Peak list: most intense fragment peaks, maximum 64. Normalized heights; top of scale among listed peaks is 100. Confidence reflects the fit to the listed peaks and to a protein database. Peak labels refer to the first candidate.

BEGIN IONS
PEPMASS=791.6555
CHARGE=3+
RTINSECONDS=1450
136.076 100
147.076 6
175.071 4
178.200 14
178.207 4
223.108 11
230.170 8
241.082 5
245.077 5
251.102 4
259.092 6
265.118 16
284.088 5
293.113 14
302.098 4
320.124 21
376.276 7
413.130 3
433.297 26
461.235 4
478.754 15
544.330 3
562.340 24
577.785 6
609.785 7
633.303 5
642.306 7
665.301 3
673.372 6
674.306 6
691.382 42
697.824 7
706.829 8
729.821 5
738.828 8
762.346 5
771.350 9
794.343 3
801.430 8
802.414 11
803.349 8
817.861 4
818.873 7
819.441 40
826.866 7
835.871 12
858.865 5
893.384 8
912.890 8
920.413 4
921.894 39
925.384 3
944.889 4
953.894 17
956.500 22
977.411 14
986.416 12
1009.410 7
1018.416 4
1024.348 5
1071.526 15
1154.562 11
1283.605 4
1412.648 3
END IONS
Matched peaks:
376.276,y1
433.297,y2
562.340,y3
691.382,y4
819.441,y5
956.500,y6
478.754,y6++
1071.526,y7
609.785,y8++
674.306,y9++
738.828,y10++
803.349,y11++
925.384,y13++
953.894,y14++
1018.416,y15++
175.071,b2
544.330,y3-H2O
673.372,y4-H2O
801.430,y5-H2O
802.414,y5-NH3
1154.562,y8-CH4SO
577.785,y8-CH4SO++
1283.605,y9-CH4SO
642.306,y9-CH4SO++
665.301,y9-H2O++
1412.648,y10-CH4SO
706.829,y10-CH4SO++
729.821,y10-H2O++
771.350,y11-CH4SO++
794.343,y11-H2O++
858.865,y12-H2O++
893.384,y13-CH4SO++
921.894,y14-CH4SO++
944.889,y14-H2O++
986.416,y15-CH4SO++
1009.410,y15-H2O++
320.124,b3-H2O
147.076,a2
223.108,SY-CO internal
241.082,EE-H2O internal
245.077,DE internal
251.102,SY internal
259.092,EE internal
265.118,YE-CO internal
284.088,EGD-H2O internal
293.113,YE internal
302.098,EGD internal
136.076,Imm-Y
230.170,whole tag
ID: SSYEGDEEEEM[+15.9949]DHQEEGK[+229.1629], high, 99%
Modifications: oxidation on M11 and a TMT 6/10/11-plex tag on K18
Theoretical neutral mass: 2371.9437 Da
Precursor mass error: +0.4 ppm
Intensity explained: 86%
Observed mass: 2371.945 Da
Residues whose order the peaks leave open: D6-E7

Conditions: This sample is of Mus musculus origin. The peptides come from proteins digested with trypsin. These are HCD spectra acquired on Orbitrap Fusion Lumos.